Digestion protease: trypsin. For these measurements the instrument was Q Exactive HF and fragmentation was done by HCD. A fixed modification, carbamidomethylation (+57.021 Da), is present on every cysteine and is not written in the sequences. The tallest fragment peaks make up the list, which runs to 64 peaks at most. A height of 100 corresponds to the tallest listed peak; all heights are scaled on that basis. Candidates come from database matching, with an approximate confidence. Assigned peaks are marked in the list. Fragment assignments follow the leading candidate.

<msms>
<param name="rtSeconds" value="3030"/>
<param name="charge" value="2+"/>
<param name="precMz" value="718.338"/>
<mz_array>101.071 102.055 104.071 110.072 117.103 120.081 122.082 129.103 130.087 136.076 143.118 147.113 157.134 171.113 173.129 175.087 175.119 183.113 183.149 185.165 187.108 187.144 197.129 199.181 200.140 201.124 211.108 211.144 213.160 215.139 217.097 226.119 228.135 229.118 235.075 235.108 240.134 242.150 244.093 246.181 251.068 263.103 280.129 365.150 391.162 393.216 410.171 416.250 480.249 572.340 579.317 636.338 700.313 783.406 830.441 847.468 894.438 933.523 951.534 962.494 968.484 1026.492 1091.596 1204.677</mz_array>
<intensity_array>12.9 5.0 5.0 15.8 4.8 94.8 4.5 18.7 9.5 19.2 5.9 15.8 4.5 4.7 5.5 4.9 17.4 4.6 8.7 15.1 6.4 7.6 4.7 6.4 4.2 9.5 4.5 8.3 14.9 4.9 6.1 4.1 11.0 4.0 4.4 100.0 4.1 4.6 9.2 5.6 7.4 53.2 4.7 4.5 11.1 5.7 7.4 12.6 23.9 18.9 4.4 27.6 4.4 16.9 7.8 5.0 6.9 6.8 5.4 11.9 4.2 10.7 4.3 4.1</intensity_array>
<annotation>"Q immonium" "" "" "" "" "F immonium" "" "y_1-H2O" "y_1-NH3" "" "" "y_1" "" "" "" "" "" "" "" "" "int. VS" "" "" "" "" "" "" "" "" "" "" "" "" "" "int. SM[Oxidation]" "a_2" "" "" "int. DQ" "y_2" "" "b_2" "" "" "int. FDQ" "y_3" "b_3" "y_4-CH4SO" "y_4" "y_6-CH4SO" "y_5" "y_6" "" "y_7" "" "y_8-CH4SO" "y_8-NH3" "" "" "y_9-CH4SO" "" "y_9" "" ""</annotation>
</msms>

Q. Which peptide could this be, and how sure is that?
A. DFFDQFGVSM[Oxidation]VK
Confidence: very high, 99%

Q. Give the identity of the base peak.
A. Identity of m/z 235.108: a_2 - the first 2 residues (DF), charge 1+, minus CO.

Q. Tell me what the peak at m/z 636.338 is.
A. It is y_6 at m/z 636.338: the last 6 residues (GVSMVK), charge 1+.

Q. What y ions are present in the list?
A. y1, y2, y3, y4, y5, y6, y7 and y9.

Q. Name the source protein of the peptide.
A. Peroxidase (LOC123072695, A0A9R1FQX7, Triticum aestivum), residues 310 to 321 (shared; other genes: 3).